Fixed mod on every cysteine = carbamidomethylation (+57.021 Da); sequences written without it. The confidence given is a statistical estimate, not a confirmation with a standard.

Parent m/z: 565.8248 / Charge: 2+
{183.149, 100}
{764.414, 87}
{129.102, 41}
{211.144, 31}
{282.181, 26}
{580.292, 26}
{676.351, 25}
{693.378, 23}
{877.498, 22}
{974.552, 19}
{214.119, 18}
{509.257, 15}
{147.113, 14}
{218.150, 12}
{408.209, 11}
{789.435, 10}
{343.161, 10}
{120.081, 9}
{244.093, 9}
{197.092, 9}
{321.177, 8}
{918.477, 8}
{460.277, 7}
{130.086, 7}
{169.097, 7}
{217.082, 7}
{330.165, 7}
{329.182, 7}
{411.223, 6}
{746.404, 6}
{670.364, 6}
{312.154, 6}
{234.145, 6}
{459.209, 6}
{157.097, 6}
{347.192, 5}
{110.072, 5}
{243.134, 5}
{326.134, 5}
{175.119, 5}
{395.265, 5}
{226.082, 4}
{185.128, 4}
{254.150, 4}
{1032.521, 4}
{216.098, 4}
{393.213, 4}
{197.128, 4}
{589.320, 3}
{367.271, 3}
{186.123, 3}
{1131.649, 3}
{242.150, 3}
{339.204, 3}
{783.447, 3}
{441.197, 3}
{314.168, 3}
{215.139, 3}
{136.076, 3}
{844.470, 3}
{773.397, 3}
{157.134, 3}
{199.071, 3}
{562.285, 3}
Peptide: GVPIALATSSSK
Estimated confidence: 99%
Modified residues: none; Elemental formula: C49H87N13O17; Error: +0.7 ppm; Share of listed intensity explained: 69%; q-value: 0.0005; Residues whose order the peaks leave open: G1-V2
Fragment annotation: 183.15 int PI-CO | 764.41 y8 | 129.10 a2 | 211.14 int PI | 282.18 int PIA | 580.29 y6 | 676.35 y7-NH3 | 693.38 y7 | 877.50 y9 | 974.55 y10 | 509.26 y5 | 147.11 y1 | 408.21 y4 | 321.18 y3 | 130.09 y1-NH3 | 746.40 y8-H2O | 234.15 y2 | 157.10 b2 | 347.19 y7++ | 395.27 int PIAL | 185.13 int IA | 254.15 b3 | 197.13 int VP | 157.13 int IA-CO | 562.29 y6-H2O

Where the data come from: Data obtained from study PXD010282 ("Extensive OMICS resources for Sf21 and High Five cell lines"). Species in the dataset: Spodoptera frugiperda and Trichoplusia ni. Cleaved with trypsin. Multiply charged fragments may be listed at their singly charged m/z, since the data were charge-deconvoluted.